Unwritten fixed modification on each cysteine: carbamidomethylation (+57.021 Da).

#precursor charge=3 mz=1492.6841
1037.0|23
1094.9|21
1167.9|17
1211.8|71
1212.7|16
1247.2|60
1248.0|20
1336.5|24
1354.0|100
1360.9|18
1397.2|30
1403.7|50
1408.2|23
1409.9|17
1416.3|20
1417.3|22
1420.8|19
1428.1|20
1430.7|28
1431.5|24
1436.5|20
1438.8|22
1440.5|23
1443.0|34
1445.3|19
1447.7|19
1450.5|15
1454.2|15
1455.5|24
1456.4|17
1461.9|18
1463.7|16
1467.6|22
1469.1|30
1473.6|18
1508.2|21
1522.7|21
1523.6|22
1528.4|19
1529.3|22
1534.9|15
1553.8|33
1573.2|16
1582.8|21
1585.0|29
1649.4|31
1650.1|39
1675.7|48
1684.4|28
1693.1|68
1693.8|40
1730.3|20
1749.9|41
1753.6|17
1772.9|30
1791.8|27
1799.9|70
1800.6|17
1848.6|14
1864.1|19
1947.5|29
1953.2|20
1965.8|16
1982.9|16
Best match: TSVSEMLETLSDDDFVN(deam)VASFNSNAQDVSCFQHLVQAN(deam)VR
Confidence: 10%
Other candidates: TSVSEMLETLSDDDFVN(deam)VASFNSNAQDVSCFQHLVQ(deam)ANVR, 10%; TSVSEMLETLSDDDFVNVASFN(deam)SNAQDVSCFQHLVQANVR selected as M+1, 5%; TSVSEMLETLSDDDFVN(deam)VASFNSNAQDVSCFQ(deam)HLVQANVR, 5%; something unlisted, 70%
Precursor neutral mass: 4475.030 Da
Fragment ions under the best match:
1167.9  y20²⁺
1211.8  y21²⁺
1247.2  y22²⁺
1354.0  y24²⁺
1403.7  y25²⁺
1534.9  y27²⁺
1650.1  y29²⁺
1693.1  y30²⁺
1749.9  y31²⁺
1800.6  y32²⁺
1397.2  y37³⁺
1523.6  b14
1965.8  b18-H2O

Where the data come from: The protease here was trypsin. Fragmentation type: CID. Expect fragment mass errors of up to 0.5 m/z.